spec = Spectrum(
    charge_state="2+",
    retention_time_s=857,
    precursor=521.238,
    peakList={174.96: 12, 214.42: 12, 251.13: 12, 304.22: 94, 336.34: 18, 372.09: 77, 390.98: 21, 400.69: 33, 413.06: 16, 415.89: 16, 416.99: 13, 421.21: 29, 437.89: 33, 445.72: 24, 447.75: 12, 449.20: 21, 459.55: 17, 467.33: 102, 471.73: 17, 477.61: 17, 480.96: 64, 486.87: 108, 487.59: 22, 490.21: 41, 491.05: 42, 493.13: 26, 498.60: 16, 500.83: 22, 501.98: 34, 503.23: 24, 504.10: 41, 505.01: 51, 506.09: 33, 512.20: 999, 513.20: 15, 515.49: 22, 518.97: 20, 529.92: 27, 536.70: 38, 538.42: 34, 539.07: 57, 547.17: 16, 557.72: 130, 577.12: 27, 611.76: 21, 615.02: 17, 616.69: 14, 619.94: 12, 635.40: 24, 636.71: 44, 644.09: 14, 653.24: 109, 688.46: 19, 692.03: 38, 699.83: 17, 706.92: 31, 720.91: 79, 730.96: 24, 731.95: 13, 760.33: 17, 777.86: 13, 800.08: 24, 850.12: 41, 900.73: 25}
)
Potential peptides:
  QLM[+15.9949]DAYER (confident, 99%)
Theoretical neutral mass: 1040.4597 Da | Intensity explained: 47% | Neutral mass: 1040.461 Da | Stretches of unproven order: Q1-M3, E7-R8
Identified fragments: y2 at 304.22 | y3 at 467.33 | y4 at 538.42 | y5 at 653.24 | y3-H2O at 449.20 | y5-H2O at 635.40 | b3-NH3 at 372.09 | p-H2O²⁺ at 512.20

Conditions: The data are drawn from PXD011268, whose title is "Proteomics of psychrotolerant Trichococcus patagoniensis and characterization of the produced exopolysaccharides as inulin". Biological source: Trichococcus patagoniensis. enzyme=trypsin. The measurements used LTQ Orbitrap as the mass spectrometer and CID for fragmentation. Low-resolution MS/MS; allow 0.5 m/z on fragment masses.